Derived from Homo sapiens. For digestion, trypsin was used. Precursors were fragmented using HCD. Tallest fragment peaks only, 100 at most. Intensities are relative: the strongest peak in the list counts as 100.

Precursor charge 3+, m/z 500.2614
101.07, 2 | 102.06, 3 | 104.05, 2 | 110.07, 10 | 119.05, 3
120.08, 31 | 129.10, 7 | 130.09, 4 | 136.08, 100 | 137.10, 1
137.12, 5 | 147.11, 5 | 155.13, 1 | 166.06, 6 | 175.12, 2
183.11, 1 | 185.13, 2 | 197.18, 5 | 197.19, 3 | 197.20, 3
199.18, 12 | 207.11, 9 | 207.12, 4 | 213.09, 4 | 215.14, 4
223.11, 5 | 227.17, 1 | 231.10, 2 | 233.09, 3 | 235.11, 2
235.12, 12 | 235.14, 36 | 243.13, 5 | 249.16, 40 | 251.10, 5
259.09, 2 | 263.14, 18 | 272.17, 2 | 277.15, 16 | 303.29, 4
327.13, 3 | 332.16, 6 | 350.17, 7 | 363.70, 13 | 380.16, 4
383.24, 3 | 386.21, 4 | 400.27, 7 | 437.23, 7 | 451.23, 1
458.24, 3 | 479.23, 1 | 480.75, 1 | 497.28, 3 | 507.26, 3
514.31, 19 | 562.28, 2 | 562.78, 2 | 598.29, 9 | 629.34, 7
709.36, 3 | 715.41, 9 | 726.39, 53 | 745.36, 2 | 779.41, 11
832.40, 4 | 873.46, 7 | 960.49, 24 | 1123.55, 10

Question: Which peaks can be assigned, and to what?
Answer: 147.11 = y1 +K, 400.27 = y3 +PR, 514.31 = y4 +N, 629.34 = y5 +D, 726.39 = y6 +P, 363.70 = y6 2+, 873.46 = y7 +F, 437.23 = y7 2+, 960.49 = y8 +S, 480.75 = y8 2+, 1123.55 = y9 +Y, 562.28 = y9 2+, 277.15 = b2 +IY, 129.10 = y1-H2O, 130.09 = y1-NH3, 383.24 = y3-NH3, 497.28 = y4-NH3, 709.36 = y6-NH3, 249.16 = a2, 207.11 = internal SF-CO, 213.09 = internal PD, 223.11 = internal YS-CO, 233.09 = internal YS-H2O, 235.11 = internal SF, 235.14 = internal YV-CO, 251.10 = internal YS, 263.14 = internal YV, 327.13 = internal PDN, 332.16 = internal SFP, 350.17 = internal VYS, 120.08 = Imm-F, 136.08 = Imm-Y, 562.78 = y9 2+ 13C

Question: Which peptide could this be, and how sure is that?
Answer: IYVYSFPDNPRK (very strong)

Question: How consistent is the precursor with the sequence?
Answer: Error in ppm: +0.5 (calculated m/z 500.2611).

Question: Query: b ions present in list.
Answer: b2.